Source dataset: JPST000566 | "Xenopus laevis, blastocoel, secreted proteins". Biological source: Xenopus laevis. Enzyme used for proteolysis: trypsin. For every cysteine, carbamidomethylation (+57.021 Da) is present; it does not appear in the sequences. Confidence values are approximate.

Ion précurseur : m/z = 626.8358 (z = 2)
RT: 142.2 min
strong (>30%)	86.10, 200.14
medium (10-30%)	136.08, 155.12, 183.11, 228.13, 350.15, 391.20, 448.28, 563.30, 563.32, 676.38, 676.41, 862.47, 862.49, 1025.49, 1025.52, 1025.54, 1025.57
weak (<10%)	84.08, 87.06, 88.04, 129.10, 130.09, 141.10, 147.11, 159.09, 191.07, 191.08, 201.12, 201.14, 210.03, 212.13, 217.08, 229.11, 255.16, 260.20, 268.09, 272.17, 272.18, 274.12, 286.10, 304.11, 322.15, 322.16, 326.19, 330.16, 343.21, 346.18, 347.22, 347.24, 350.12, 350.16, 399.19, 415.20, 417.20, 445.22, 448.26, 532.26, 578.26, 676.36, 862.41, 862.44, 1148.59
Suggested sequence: NIYWIDTSLK - 99%
Modified residues: none
Molecular formula: C59H89N13O17
Calculated monoisotopic mass: 1251.6499 Da
Intensity explained: 63%
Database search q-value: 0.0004
Protein match: Very low-density lipoprotein receptor isoform X1 (vldlr.L, A0A1L8HY46)
Location: 527-536
Organism: Xenopus laevis
Precursor neutral mass: 1251.657 Da
Residues whose order the peaks leave open: N1-I2
Fragment matches:
147.11,y(1)
260.20,y(2)
347.22,y(3)
448.28,y(4)
563.30,y(5)
676.38,y(6)
862.47,y(7)
1025.54,y(8)
228.13,b(2)
391.20,b(3)
129.10,y(1)-H2O
130.09,y(1)-NH3
87.06,a(1)
200.14,a(2)
183.11,int. SL-H2O
201.12,int. SL
217.08,int. DT
286.10,int. DTS-H2O
304.11,int. DTS
330.16,int. IDT
350.15,int. YW
415.20,int. WID
417.20,int. IDTS
578.26,int. YWID
84.08,Imm-K-NH3
86.10,Imm-L/I
88.04,Imm-D
136.08,Imm-Y
159.09,Imm-W